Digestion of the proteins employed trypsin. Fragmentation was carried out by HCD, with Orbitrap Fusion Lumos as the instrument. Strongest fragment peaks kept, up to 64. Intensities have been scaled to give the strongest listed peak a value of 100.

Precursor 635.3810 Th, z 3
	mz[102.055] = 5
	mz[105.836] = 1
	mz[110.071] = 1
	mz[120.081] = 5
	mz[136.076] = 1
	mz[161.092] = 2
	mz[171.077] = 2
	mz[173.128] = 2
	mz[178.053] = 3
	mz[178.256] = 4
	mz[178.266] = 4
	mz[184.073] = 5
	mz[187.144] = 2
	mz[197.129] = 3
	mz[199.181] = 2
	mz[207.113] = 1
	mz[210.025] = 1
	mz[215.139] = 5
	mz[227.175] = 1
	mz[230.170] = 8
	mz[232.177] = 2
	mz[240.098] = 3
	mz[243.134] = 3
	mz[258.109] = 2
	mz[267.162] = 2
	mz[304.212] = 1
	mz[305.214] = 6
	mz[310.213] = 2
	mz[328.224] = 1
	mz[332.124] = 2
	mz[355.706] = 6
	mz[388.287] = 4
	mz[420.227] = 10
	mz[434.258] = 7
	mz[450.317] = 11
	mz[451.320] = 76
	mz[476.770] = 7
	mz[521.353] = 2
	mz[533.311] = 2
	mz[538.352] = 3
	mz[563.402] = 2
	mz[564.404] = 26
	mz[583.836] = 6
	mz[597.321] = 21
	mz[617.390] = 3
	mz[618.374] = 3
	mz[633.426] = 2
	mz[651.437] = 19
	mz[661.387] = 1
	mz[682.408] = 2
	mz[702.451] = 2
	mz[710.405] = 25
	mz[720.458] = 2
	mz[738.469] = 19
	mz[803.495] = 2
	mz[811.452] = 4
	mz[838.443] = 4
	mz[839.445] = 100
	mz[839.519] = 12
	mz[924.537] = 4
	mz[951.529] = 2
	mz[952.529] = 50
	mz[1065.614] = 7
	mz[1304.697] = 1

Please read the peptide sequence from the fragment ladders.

The uncharged mass of the precursor at m/z 635.3810 (3+) is 1903.121 Da.

y series read C-terminus first; origin at water plus a proton (19.018):
y1 451.320: +432.302 = K(+304.21)
y2 564.404: +113.084 = L/I
y3 651.437: +87.033 = S
y4 738.469: +87.032 = S
y5 839.519: +101.050 = T
From: last y ion; to: whole peptide (MH+); difference: 1064.61 = a gap (residues unknown)

Reading from the N-terminal end, the b series starts at a proton (1.007):
b1 434.258: +433.251 = E with the terminal +304.21
b2 597.321: +163.063 = Y
b3 710.405: +113.084 = L/I
b4 839.445: +129.040 = E
b5 952.529: +113.084 = L/I
b6 1065.614: +113.085 = L/I

The spectrum matches [TMTpro]-EYIEIITSSIK[TMTpro], whose calculated mass is 1903.116 Da. Telling L from I takes more than these masses.

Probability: 99%
What each peak is:
  102.06 immonium E
  136.08 immonium Y
  187.14 int. IT-CO
  197.13 int. IT-H2O
  199.18 int. II-CO
  215.14 int. IT
  227.18 int. II
  243.13 int. IE
  305.21 tag ion
  310.21 int. IIT-H2O
  328.22 int. IIT
  434.26 b1
  451.32 y1
  564.40 y2
  597.32 b2
  633.43 y3-H2O
  651.44 y3
  682.41 a3
  710.41 b3
  720.46 y4-H2O
  738.47 y4
  811.45 a4
  839.45 b4
  839.52 y5
  924.54 a5
  952.53 b5
  1065.61 b6